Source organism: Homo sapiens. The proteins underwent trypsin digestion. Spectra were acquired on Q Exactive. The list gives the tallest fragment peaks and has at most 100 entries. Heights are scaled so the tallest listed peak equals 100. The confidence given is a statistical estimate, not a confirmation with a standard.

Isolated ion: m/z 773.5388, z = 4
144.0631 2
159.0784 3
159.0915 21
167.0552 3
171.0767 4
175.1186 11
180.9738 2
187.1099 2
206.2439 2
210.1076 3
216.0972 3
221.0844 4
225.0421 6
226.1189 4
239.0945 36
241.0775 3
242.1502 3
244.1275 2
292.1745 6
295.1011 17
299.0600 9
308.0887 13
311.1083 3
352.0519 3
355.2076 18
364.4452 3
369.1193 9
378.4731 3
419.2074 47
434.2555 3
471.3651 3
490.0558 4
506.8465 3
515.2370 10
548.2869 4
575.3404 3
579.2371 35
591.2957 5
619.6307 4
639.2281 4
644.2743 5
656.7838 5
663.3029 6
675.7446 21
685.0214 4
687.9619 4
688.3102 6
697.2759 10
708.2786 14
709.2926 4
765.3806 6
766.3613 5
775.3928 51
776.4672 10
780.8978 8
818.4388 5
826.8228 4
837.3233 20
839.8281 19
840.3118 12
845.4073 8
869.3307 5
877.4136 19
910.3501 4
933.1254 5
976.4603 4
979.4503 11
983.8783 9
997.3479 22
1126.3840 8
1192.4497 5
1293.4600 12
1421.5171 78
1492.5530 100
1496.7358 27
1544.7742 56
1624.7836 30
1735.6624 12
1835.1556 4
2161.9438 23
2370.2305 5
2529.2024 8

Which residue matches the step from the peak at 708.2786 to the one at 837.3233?
A difference of 129.0447 is observed; it matches glutamate (E), residue mass 129.0426.

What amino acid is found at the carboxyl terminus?
R (arginine).

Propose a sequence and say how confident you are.
HRM[Oxidation]DAC[Carbamidomethyl]C[Carbamidomethyl]C[Carbamidomethyl]SVGAAWGTEEC[Carbamidomethyl]EEC[Carbamidomethyl]PM[Oxidation]R (confidence 99%)

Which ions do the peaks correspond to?
y1 175.1186; y3 419.2074; y3^2+ 210.1076; y4 579.2371; y5 708.2786; y6 837.3233; y7 997.3479; y8 1126.3840; b10 1293.4600; b11^2+ 675.7446; b12 1421.5171; b13 1492.5530; b14^2+ 839.8281; b15 1735.6624; y3-CH4SO 355.2076; y4-CH4SO 515.2370; b16-NH3^2+ 910.3501; int. GT 159.0784; int. SV 187.1099; int. SVG-H2O 226.1189; int. SVG 244.1275; immonium W 159.0915